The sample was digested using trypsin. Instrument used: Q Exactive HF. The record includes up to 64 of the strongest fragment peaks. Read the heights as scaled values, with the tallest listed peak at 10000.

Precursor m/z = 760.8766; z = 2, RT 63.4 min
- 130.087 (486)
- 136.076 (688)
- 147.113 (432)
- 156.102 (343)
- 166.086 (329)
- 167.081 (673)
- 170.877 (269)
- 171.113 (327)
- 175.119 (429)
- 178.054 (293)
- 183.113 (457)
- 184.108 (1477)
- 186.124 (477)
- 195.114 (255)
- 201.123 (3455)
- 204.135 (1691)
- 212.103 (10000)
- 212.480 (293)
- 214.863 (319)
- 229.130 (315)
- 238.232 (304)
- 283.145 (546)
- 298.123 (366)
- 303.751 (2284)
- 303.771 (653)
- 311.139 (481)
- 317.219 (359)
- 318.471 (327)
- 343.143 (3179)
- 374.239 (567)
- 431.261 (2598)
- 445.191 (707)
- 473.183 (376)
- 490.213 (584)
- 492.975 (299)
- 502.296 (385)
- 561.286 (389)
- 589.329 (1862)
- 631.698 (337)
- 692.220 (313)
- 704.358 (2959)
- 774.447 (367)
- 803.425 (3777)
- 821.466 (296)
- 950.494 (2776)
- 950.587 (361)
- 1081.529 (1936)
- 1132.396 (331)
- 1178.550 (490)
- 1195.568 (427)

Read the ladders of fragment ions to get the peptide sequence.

For the precursor at m/z 760.8766 in charge state 2+, the neutral mass is 1519.739 Da.

Take water plus a proton (19.018) as the start and read the y series from the C-terminus:
y1 147.113: +128.095 = K
y2 204.135: +57.022 = G
y3 317.219: +113.084 = L/I
y4 374.239: +57.020 = G
y5 431.261: +57.022 = G
y6 502.296: +71.035 = A
y7 589.329: +87.033 = S
y8 704.358: +115.029 = D
y9 803.425: +99.067 = V
y10 950.494: +147.069 = F
y11 1081.529: +131.035 = M
y12 1195.568: +114.039 = N
From the last y ion to the whole peptide (MH+): 325.18 = a gap of unknown composition

That gives <gap 325.18>NMFVDSAGGLGK; these steps do not settle the rest. Mass does not tell L from I, so L stands for either.

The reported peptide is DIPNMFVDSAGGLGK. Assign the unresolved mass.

- DIP: calculated 325.164, observed 325.18
Whole peptide: calculated 1519.734 Da, measured 1519.739.

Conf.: near certain
Explained peaks: {"int PN": 212.10, "y9": 803.43, "a2": 201.12, "int PNM": 343.14, "y8": 704.36, "y10": 950.49, "y5": 431.26, "y11": 1081.53, "y7": 589.33, "y2": 204.14, "int PN-CO": 184.11, "int PNMF": 490.21, "y4": 374.24, "y12-NH3": 1178.55, "y1-NH3": 130.09, "y2-H2O": 186.12, "y1": 147.11, "y12": 1195.57, "y6": 502.30, "y3": 317.22, "int GL": 171.11}